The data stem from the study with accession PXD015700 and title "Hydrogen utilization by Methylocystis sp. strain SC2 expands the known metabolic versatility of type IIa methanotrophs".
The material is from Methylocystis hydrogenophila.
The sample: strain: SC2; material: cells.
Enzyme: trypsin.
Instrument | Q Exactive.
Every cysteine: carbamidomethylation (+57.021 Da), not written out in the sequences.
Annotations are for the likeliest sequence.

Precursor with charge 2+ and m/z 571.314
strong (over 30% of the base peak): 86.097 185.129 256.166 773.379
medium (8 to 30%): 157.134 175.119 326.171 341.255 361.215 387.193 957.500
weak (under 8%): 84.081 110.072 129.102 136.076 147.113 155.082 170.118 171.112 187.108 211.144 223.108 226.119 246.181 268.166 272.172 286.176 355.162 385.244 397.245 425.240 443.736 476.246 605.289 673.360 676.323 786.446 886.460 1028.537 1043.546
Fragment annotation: imm(L/I) 86.097 | a2 157.134 | y1 175.119 | b2 185.129 | internal-SV 187.108 | internal-LP 211.144 | b3 256.166 | y3 361.215 | y7²⁺ 387.193 | y8²⁺ 443.736 | y4 476.246 | y5 605.289 | y6 676.323 | y7 773.379 | y8 886.460 | y9 957.500 | y10 1028.537
Match: IAALPAEDSVR [confident]
Formula: C49H84N14O17; Theoretical neutral mass: 1140.6139 Da; Explained intensity: 76%; Bond coverage: 9 of 10; Precursor neutral mass: 1140.613 Da